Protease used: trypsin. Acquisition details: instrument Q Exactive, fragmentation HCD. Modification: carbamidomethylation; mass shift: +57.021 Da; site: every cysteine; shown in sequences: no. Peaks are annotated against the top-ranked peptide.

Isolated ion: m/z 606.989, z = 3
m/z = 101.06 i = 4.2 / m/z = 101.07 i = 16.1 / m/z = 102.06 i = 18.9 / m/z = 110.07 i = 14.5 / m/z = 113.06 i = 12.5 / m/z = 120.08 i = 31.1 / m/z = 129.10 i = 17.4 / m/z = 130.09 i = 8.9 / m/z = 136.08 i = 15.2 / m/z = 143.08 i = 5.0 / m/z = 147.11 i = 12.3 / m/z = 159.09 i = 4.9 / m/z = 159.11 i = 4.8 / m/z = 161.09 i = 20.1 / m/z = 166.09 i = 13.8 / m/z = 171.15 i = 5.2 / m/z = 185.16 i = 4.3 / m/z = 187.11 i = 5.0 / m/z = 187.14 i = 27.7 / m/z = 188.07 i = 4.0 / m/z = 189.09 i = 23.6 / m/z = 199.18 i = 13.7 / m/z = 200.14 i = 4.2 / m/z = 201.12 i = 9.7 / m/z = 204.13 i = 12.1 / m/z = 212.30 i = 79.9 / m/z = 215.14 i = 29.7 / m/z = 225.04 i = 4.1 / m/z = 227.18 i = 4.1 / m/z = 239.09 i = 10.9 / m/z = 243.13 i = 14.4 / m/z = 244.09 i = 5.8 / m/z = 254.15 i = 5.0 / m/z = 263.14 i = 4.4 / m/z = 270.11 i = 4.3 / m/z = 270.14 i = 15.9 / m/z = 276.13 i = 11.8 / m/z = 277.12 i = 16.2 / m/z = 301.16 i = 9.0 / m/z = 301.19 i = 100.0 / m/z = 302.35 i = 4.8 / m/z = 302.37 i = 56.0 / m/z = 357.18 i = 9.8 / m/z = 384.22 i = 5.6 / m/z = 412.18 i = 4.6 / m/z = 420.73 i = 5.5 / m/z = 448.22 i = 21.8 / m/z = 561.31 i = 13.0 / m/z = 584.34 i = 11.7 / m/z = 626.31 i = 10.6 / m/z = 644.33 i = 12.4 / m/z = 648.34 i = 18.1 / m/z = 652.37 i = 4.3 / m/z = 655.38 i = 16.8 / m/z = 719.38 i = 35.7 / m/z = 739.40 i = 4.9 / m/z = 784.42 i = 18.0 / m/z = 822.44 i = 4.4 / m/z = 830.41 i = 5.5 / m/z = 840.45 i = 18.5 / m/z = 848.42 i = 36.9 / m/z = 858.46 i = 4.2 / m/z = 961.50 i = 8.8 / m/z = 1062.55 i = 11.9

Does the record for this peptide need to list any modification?
Yes. Modification entry: oxidation on M15.

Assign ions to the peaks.
y3 301.19
y8 848.42
y7 719.38
int. LT 215.14
int. LT-CO 187.14
b2 189.09
y4 448.22
a2 161.09
imm E 102.06
b9-H2O 840.45
y6 648.34
y8-CH4SO 784.42
y1-H2O 129.10
y7-CH4SO 655.38
b3-H2O 270.14
int. EL 243.13
int. LL-CO 199.18
y5 561.31
b7 644.33
y1 147.11
y2 204.13
y10 1062.55
y6-CH4SO 584.34
b7-H2O 626.31
int. GGEL 357.18
int. SI 201.12
y1-NH3 130.09
y9 961.50
int. GGE 244.09
y4-CH4SO 384.22
y8-H2O 830.41
y2-NH3 187.11
b8-H2O 739.40
b9 858.46
int. LL 227.18

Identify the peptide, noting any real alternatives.
TSVGGELLTIEASIM[+15.9949]PGK (0.99)

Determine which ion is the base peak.
m/z 301.19 is y3: the last 3 residues (PGK), charge 1+.

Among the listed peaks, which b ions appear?
b2, b7 and b9.

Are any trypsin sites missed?
None.